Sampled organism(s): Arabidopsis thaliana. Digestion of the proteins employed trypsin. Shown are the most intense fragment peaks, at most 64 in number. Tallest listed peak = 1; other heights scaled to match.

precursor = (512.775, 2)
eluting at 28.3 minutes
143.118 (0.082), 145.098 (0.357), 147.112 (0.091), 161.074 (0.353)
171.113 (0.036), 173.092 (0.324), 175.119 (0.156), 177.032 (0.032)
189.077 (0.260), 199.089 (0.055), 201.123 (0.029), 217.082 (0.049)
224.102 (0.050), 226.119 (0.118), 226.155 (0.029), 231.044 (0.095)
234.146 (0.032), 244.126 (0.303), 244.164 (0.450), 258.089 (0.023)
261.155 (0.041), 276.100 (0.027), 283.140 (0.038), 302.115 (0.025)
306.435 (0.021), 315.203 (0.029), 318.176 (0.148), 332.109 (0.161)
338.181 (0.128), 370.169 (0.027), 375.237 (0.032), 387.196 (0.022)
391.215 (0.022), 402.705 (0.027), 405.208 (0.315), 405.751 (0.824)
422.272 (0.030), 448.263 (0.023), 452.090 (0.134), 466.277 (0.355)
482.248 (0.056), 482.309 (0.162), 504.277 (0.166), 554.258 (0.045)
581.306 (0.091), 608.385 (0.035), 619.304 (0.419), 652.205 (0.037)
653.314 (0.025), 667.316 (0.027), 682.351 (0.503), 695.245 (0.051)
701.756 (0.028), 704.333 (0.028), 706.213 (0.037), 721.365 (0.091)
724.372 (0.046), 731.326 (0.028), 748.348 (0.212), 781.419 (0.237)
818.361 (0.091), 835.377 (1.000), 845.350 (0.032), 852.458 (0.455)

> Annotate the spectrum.
- y1, 147.112
- y3, 466.277
- y4, 581.306
- y5, 682.351
- y6, 781.419
- y6^2+, 391.215
- y7, 852.458
- b2, 173.092
- b3, 244.126
- b3-18, 226.119
- b7-18, 704.333
- a2, 145.098

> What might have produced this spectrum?
TAAVTDYRK
Est. probability: 98%